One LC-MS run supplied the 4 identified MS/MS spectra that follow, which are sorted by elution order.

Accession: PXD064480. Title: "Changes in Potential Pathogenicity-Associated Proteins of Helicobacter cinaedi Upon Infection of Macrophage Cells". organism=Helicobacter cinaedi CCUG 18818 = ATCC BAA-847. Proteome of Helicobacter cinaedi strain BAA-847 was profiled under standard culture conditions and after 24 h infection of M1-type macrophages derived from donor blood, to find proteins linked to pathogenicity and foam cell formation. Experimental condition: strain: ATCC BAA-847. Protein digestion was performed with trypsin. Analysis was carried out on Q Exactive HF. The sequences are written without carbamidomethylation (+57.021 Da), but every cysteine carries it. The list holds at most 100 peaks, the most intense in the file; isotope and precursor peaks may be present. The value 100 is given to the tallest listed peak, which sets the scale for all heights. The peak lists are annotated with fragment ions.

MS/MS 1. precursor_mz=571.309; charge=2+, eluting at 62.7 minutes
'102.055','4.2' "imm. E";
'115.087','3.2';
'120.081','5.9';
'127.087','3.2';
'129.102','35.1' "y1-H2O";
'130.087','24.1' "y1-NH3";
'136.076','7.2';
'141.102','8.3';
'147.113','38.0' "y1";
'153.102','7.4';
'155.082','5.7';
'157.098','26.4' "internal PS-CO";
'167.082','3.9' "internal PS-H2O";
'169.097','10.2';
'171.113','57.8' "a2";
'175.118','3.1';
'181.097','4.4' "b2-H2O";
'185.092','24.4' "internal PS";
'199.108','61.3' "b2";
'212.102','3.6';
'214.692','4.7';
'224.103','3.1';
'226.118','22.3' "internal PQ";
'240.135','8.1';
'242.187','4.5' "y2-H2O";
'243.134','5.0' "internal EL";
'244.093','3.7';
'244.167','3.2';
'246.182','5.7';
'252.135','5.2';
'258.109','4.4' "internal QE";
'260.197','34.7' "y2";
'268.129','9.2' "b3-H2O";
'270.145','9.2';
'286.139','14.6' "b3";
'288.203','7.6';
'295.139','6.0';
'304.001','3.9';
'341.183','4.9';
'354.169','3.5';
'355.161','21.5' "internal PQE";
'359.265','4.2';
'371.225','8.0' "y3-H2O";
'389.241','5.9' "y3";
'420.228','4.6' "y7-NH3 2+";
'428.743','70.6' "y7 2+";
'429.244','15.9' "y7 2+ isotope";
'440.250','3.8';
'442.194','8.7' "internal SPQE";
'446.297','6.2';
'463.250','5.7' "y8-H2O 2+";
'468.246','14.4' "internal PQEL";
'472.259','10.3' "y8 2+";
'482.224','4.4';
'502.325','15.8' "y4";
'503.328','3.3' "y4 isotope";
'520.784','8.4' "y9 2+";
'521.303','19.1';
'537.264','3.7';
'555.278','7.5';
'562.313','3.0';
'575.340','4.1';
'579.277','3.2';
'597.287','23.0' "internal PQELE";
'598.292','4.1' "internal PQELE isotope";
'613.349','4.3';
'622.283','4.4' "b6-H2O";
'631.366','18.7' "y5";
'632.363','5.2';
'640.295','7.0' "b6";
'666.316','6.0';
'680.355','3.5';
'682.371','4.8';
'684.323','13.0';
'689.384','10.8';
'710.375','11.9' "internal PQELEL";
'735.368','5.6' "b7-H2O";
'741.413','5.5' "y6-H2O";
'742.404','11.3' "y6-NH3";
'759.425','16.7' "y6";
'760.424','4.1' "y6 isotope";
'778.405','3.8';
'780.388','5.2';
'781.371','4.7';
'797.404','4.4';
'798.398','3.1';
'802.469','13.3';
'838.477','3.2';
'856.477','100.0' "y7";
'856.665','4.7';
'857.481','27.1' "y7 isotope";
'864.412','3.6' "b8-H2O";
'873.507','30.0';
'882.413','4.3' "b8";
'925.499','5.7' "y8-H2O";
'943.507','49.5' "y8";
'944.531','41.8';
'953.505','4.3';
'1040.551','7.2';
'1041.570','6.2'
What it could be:
1. TPSPQELELK | near certain, 99%
Modified residues: none
Matched intensity: 70%
Another precursor seems to contribute: TPAALNESLVK/2 at m/z 571.83, with 246.182 y2, 270.145 b3, 341.183 b4, 359.265 y3, 446.297 y4, 575.340 y5, 689.384 y6, 802.469 y7, 873.507 y8

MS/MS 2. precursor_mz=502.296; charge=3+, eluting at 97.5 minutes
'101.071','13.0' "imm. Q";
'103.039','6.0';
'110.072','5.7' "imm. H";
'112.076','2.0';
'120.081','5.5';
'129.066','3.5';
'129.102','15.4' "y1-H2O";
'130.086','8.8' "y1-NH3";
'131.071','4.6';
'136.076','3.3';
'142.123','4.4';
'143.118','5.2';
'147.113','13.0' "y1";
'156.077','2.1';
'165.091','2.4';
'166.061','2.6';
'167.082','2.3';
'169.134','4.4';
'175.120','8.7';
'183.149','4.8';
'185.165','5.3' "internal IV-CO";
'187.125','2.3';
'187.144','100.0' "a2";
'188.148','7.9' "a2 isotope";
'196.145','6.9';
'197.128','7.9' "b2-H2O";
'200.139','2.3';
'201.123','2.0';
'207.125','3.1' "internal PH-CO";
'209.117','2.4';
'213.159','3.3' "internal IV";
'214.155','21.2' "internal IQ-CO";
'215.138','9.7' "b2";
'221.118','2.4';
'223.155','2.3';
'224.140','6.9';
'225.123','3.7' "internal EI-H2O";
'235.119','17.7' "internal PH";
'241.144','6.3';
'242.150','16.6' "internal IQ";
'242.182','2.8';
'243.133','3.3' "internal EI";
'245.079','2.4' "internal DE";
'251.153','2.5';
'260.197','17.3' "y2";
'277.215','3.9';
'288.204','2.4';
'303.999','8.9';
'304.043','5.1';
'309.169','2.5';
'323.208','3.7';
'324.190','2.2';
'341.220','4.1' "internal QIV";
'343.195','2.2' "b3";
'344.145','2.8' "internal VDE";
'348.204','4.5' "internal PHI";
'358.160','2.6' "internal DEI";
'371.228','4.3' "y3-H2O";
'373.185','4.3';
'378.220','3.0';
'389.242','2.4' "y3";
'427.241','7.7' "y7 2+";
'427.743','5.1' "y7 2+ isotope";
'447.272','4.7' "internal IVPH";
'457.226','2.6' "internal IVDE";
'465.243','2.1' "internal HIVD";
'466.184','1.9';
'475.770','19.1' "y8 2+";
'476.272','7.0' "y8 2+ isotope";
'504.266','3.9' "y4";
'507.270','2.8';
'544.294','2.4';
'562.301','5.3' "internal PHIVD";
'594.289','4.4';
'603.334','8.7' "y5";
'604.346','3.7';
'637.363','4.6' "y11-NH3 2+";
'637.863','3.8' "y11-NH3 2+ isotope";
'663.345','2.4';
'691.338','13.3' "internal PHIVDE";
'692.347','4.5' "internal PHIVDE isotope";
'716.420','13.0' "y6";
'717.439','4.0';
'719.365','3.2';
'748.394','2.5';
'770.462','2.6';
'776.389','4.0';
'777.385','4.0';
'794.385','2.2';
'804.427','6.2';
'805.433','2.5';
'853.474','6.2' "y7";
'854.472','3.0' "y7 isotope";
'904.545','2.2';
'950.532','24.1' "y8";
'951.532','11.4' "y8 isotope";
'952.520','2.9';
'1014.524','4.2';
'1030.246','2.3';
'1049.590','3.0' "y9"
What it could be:
1. TIQIVPHIVDEIK | near certain, 99%
Modified residues: none
Matched intensity: 70%

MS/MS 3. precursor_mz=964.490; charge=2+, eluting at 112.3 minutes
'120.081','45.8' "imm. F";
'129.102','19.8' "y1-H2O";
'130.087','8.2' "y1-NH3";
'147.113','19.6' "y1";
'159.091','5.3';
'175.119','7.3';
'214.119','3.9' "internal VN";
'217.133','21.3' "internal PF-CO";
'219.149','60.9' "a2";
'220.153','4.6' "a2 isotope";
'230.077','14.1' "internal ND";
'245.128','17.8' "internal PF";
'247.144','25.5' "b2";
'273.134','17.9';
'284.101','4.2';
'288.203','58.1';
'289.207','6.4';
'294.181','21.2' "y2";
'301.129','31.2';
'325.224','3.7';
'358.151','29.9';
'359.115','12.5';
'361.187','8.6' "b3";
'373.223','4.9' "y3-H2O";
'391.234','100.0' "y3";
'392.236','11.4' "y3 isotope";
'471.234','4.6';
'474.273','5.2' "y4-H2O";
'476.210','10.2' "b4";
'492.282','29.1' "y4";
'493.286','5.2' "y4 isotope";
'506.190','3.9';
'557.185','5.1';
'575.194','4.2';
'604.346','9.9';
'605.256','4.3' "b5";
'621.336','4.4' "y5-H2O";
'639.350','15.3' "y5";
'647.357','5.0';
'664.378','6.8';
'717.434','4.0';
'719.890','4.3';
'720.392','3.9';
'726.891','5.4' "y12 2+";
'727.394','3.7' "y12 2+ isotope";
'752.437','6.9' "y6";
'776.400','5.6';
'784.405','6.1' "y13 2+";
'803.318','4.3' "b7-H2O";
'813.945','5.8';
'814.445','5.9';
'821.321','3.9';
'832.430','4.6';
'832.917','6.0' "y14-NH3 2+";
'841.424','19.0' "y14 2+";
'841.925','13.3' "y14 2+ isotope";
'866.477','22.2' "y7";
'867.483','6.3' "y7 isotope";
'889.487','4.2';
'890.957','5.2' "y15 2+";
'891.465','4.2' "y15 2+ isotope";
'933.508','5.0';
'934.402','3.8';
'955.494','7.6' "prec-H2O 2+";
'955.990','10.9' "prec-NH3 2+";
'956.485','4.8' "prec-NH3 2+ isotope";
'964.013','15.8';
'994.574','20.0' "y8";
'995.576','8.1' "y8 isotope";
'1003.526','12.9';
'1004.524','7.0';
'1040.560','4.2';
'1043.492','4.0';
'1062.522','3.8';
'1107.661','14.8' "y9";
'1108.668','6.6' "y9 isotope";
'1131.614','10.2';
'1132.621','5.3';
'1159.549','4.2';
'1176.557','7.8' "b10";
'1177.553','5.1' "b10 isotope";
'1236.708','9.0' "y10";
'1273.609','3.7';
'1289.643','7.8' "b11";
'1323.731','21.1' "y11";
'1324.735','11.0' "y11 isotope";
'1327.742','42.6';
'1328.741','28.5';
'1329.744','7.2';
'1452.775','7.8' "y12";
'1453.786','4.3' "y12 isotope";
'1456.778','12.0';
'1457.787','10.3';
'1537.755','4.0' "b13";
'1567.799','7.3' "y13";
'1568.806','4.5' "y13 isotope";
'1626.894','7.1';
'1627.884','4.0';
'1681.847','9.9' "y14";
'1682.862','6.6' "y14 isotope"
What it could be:
1. FVNDESELKNIFTPFK | near certain, 99%
Modified residues: none
Matched intensity: 62%
Another precursor seems to contribute: NWGIEPVKNIELMDIR/2 at m/z 964.01, with 175.119 y1, 288.203 y2, 301.129 b2, 358.151 b3, 471.234 b4, 647.357 y5, 776.400 y6, 889.487 y7, 1003.526 y8, 1131.614 y9, 1327.742 y11, 1456.778 y12, 1626.894 y14

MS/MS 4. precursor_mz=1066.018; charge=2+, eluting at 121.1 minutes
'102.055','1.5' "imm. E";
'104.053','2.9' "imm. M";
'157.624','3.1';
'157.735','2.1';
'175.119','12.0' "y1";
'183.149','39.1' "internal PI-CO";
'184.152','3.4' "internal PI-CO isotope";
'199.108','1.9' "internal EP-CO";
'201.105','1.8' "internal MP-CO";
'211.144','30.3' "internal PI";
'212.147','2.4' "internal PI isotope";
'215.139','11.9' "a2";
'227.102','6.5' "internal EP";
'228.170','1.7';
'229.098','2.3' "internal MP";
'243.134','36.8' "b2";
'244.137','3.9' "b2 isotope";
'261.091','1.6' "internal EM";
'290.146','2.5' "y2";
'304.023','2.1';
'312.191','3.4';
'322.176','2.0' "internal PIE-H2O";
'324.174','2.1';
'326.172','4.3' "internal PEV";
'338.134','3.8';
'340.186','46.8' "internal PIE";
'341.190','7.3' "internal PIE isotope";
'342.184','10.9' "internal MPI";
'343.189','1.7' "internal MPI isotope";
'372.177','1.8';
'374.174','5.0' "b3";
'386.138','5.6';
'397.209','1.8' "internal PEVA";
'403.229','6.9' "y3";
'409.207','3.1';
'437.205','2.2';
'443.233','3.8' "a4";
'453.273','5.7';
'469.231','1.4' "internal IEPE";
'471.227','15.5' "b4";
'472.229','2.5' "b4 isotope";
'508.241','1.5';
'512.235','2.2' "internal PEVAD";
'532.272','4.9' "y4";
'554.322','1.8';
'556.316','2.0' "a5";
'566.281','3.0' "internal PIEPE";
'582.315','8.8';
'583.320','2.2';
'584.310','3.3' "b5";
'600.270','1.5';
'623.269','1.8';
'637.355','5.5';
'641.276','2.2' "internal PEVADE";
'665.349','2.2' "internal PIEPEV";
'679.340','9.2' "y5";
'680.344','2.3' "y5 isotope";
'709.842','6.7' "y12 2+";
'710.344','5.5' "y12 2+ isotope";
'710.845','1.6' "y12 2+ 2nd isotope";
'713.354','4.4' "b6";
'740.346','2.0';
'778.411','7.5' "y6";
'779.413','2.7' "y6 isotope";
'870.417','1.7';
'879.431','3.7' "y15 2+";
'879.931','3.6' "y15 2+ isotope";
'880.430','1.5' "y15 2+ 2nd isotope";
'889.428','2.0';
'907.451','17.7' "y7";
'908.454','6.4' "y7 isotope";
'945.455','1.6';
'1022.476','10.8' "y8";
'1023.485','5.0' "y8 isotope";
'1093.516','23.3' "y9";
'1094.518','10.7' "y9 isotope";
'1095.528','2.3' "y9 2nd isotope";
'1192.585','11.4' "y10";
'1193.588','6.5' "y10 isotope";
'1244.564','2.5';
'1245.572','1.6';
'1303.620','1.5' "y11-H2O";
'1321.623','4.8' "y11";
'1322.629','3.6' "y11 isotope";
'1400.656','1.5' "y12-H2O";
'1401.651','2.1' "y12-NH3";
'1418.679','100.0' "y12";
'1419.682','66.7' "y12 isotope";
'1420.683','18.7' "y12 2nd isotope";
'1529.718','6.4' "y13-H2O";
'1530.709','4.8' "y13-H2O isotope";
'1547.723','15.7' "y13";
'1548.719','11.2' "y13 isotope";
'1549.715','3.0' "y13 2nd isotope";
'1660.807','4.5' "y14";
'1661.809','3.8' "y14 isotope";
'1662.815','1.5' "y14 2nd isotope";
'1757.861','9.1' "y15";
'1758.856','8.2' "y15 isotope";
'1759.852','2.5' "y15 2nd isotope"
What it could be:
1. LEMPIEPEVADEVFELDR | near certain, 99%
Modified residues: none
Matched intensity: 91%